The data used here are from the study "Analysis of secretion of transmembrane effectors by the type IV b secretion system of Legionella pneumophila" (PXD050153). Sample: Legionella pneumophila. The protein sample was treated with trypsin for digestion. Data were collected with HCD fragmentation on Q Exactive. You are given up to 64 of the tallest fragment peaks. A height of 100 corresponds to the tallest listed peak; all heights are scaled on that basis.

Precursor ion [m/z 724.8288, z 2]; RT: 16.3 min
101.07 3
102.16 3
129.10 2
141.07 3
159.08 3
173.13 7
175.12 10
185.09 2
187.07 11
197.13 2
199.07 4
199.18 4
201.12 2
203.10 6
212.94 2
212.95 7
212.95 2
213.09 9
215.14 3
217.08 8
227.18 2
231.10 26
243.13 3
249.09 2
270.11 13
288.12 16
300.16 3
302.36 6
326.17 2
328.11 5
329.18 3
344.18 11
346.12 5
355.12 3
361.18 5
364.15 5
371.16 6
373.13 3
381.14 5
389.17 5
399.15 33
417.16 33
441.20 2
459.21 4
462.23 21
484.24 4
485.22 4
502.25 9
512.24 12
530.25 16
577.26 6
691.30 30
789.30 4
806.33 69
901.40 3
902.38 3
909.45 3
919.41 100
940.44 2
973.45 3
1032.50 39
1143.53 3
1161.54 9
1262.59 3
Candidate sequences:
1. ADTEIIDNDTGER | confident, 99%
Modifications: none
Formula: C57H93N17O27
Calculated mass: 1447.6427 Da
Explained intensity: 86%
Bond coverage: 10 of 12
Peak annotations:
101.07 3 none
102.16 3 none
129.10 2 none
141.07 3 none
159.08 3 a2
173.13 7 none
175.12 10 y1
185.09 2 none
187.07 11 b2
197.13 2 none
199.07 4 internal DT-H2O
199.18 4 internal II-CO
201.12 2 none
203.10 6 internal TE-CO
212.94 2 none
212.95 7 none
212.95 2 none
213.09 9 internal TE-H2O
215.14 3 internal EI-CO
217.08 8 internal DT
227.18 2 internal II
231.10 26 internal TE
243.13 3 internal EI
249.09 2 none
270.11 13 b3-H2O
288.12 16 b3
300.16 3 none
302.36 6 none
326.17 2 internal TEI-H2O
328.11 5 internal DTE-H2O
329.18 3 none
344.18 11 internal TEI
346.12 5 internal DTE
355.12 3 none
361.18 5 y3
364.15 5 none
371.16 6 none
373.13 3 none
381.14 5 none
389.17 5 a4
399.15 33 b4-H2O
417.16 33 b4
441.20 2 none
459.21 4 internal DTEI
462.23 21 y4
484.24 4 none
485.22 4 none
502.25 9 a5
512.24 12 b5-H2O
530.25 16 b5
577.26 6 y5
691.30 30 y6
789.30 4 y7-NH3
806.33 69 y7
901.40 3 y8-H2O
902.38 3 y8-NH3
909.45 3 none
919.41 100 y8
940.44 2 none
973.45 3 none
1032.50 39 y9
1143.53 3 y10-H2O
1161.54 9 y10
1262.59 3 y11